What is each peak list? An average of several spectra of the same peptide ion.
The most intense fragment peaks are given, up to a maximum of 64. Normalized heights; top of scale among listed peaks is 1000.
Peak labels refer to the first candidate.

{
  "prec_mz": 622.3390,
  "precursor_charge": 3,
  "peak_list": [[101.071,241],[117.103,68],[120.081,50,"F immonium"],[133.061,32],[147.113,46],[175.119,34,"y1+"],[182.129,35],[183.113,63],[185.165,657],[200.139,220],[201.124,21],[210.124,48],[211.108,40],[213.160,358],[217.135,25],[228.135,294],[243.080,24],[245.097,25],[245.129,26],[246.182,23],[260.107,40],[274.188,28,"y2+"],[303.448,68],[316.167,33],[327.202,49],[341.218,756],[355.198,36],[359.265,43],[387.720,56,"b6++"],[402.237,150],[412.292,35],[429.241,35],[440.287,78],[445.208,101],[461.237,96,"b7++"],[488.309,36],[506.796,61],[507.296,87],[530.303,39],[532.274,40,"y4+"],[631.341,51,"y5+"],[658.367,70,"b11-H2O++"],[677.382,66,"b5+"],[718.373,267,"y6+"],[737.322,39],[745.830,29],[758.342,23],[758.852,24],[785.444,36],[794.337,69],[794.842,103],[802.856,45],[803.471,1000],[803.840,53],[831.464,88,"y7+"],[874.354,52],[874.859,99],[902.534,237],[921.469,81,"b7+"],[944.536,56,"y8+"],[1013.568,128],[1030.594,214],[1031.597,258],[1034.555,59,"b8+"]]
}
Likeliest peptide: LRIM(ox)FPM(ox)IISVEEVR [near certain]
PTMs: oxidation on M4 and oxidation on M7; Molecular formula: C83H141N21O23S2; Protein: Phosphoenolpyruvate-protein phosphotransferase (ptsI, P08839); Order not fixed by the main ion series: L1-F5

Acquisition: The material is from Escherichia coli. Precursor fragmentation: HCD.